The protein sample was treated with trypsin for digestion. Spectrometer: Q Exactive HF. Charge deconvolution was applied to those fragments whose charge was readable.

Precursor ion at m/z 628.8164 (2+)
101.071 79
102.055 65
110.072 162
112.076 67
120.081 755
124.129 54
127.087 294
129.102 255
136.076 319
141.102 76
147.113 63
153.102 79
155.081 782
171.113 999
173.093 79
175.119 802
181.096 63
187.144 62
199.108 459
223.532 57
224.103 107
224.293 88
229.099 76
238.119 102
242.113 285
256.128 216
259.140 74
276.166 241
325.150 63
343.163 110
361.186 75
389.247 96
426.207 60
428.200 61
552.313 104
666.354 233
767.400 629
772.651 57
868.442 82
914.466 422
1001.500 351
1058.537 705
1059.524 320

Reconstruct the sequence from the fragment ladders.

The 2+ precursor at m/z 628.8164 corresponds to a neutral mass of 1255.618 Da.

Starting from water plus a proton (19.018), the y series reads from the C-terminus:
y1 175.119: +156.101 = R
y2 276.166: +101.047 = T
y3 389.247: +113.081 = L/I
y4 552.313: +163.066 = Y
y5 666.354: +114.041 = N
y6 767.400: +101.046 = T
y7 914.466: +147.066 = F
y8 1001.500: +87.034 = S
y9 1058.537: +57.037 = G
From the end of the y ladder to the whole peptide (MH+): 198.09 = a gap consistent with P + T

Start at 1.007 (a proton) and follow the b series from the N-terminus:
b2 199.108: +198.101 = a gap consistent with P + T
b3 256.128: +57.020 = G
b4 343.163: +87.035 = S

These singly charged ions give only part of the sequence: <198.101>GSFTNYLTR. L stands for leucine or isoleucine, which have the same mass.

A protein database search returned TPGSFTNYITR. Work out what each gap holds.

Gap 198.101 -> TP (198.100)
The whole peptide comes to 1255.620 Da, against 1255.618 measured.

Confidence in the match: 0.99
Explained peaks:
m/z 120.081: imm F
m/z 127.087: internal-PG-CO
m/z 136.076: imm Y
m/z 155.081: internal-PG
m/z 171.113: a2
m/z 175.119: y1
m/z 181.096: b2-H2O
m/z 199.108: b2
m/z 224.103: internal-PGS-H2O
m/z 238.119: b3-H2O
m/z 242.113: internal-PGS
m/z 256.128: b3
m/z 259.140: y2-NH3
m/z 276.166: y2
m/z 325.150: b4-H2O
m/z 343.163: b4
m/z 389.247: y3
m/z 552.313: y4
m/z 666.354: y5
m/z 767.400: y6
m/z 914.466: y7
m/z 1001.500: y8
m/z 1058.537: y9